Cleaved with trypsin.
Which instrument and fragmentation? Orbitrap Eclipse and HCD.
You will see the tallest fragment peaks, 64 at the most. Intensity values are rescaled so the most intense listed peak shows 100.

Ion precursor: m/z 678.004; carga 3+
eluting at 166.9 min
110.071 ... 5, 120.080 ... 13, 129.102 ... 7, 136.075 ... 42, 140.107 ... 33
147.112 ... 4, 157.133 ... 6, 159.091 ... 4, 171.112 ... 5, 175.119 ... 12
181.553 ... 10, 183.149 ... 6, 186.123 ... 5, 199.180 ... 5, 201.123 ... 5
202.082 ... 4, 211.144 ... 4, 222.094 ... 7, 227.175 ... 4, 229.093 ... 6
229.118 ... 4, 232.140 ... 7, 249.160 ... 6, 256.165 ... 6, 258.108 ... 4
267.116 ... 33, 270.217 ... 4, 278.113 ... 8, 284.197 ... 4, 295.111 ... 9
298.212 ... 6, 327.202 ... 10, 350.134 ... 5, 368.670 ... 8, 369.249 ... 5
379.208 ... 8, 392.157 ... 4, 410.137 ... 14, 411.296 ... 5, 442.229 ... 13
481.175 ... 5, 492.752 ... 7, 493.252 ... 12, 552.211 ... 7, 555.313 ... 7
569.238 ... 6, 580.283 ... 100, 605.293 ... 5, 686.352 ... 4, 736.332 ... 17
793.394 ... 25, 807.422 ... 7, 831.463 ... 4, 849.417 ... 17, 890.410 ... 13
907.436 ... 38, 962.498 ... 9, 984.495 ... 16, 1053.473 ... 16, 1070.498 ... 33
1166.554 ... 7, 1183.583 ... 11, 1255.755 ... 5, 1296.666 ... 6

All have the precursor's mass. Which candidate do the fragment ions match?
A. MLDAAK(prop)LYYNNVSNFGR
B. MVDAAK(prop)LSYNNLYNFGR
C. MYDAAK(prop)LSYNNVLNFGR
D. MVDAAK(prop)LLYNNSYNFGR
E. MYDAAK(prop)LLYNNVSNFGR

E; MYDAAK(prop)LLYNNVSNFGR. b and y ions matched: 10 for A, 5 for B, 13 for C, 4 for D and 18 for E.

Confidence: fairly confident, 90%
Fragment annotation: 120.080 -> imm(F) | 136.075 -> imm(Y) | 175.119 -> y1 | 199.180 -> LL-CO internal | 202.082 -> SN internal | 227.175 -> LL internal | 229.093 -> NN internal | 232.140 -> y2 | 256.165 -> AK(prop) internal | 258.108 -> DAA internal | 267.116 -> a2 | 270.217 -> K(prop)L-CO internal | 278.113 -> YN internal | 295.111 -> b2 | 298.212 -> K(prop)L internal | 327.202 -> AAK(prop) internal | 350.134 -> YDA internal | 368.670 -> b6^2 | 369.249 -> AK(prop)L internal | 379.208 -> y3 | 392.157 -> YNN internal | 410.137 -> b3 | 411.296 -> K(prop)LL internal | 442.229 -> DAAK(prop) internal | 481.175 -> b4 | 493.252 -> y4 | 552.211 -> b5 | 580.283 -> y5 | 736.332 -> b6 | 793.394 -> y7 | 849.417 -> b7 | 890.410 -> y8-NH3 | 907.436 -> y8 | 962.498 -> b8 | 1053.473 -> y9-NH3 | 1070.498 -> y9 | 1166.554 -> y10-NH3 | 1183.583 -> y10 | 1296.666 -> y11